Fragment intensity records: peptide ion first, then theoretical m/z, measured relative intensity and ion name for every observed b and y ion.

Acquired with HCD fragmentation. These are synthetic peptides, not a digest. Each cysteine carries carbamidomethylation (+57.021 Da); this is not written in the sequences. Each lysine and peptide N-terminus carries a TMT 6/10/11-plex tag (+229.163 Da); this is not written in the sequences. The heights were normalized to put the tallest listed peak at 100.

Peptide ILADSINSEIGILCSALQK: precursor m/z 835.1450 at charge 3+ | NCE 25
343.254 3 "b1"
376.276 80 "y1"
468.263 10 "y6++"
504.334 79 "y2"
524.805 10 "y7++"
527.375 5 "b3"
581.347 7 "y8++"
609.858 8 "y9++"
617.418 64 "y3"
642.402 5 "b4"
666.400 7 "y10++"
688.456 36 "y4"
729.434 18 "b5"
775.488 52 "y5"
842.518 30 "b6"
935.518 100 "y6"
956.561 18 "b7"
1043.593 10 "b8"
1048.602 62 "y7"
1161.686 7 "y8"
1172.636 43 "b9"
1218.708 33 "y9"
1285.720 33 "b10"
1331.792 5 "y10"
1342.742 39 "b11"
1455.826 31 "b12"
1568.910 16 "b13"

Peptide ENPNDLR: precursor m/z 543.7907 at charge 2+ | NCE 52
175.119 79 "y1"
288.203 100 "y2"
359.213 37 "b1"
403.230 1 "y3"
473.256 41 "b2"
570.308 3 "b3"
614.326 5 "y5"
684.351 4 "b4"
728.369 3 "y6"
799.378 6 "b5"

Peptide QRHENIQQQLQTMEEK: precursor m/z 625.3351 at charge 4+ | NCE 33
317.684 1 "y3++"
376.276 36 "y1"
379.211 7 "b7+++"
383.204 4 "y4++"
390.719 1 "b4++"
421.897 18 "b8+++"
433.728 1 "y5++"
447.741 5 "b5++"
464.583 18 "b9+++"
502.278 5 "b10+++"
504.283 13 "b6++"
505.318 47 "y2"
514.330 2 "b2"
544.964 3 "b11+++"
568.312 47 "b7++"
578.646 12 "b12+++"
632.341 51 "b8++"
634.361 64 "y3"
696.371 100 "b9++"
752.913 42 "b10++"
765.401 22 "y4"
780.431 2 "b4"
816.942 27 "b11++"
866.449 23 "y5"
867.466 16 "b12++"
994.508 5 "y6"
1007.558 1 "b6"
1135.617 1 "b7"

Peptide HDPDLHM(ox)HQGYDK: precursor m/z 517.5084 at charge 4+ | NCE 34
184.118 3 "b1++"
241.632 6 "b2++"
290.158 1 "b3++"
327.687 3 "y3++"
347.672 19 "b4++"
367.229 7 "b1"
376.276 28 "y1"
410.196 1 "b8+++"
420.227 4 "y5++"
420.871 6 "y8+++"
452.882 7 "b9+++"
458.566 12 "y9+++"
471.889 8 "b10+++"
472.743 10 "b6++"
482.256 100 "b2"
488.756 7 "y6++"
491.303 41 "y2"
526.244 2 "b11+++"
529.259 26 "y11+++"
546.261 8 "b7++"
562.274 7 "y7++"
564.586 2 "b12+++"
614.790 7 "b8++"
630.803 9 "y8++"
654.366 12 "y3"
687.345 3 "y9++"
694.336 29 "b4"
707.330 3 "b10++"
711.387 28 "y4"
744.859 3 "y10++"
807.420 6 "b5"
839.446 3 "y5"
944.479 1 "b6"
976.505 2 "y6"
1091.514 1 "b7"

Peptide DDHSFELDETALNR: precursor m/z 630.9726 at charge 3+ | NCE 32
175.119 12 "y1"
289.162 6 "y2"
299.145 43 "b3++"
342.661 68 "b4++"
345.197 6 "b1"
402.246 7 "y3"
416.195 24 "b5++"
460.224 26 "b2"
473.283 19 "y4"
480.717 100 "b6++"
537.259 15 "b7++"
574.331 35 "y5"
594.772 35 "b8++"
597.283 24 "b3"
659.293 9 "b9++"
684.315 19 "b4"
703.373 40 "y6"
709.817 3 "b10++"
818.400 72 "y7"
831.383 5 "b5"
931.484 48 "y8"
960.426 11 "b6"
1060.527 29 "y9"
1073.510 1 "b7"
1188.537 1 "b8"
1207.595 12 "y10"
1294.627 4 "y11"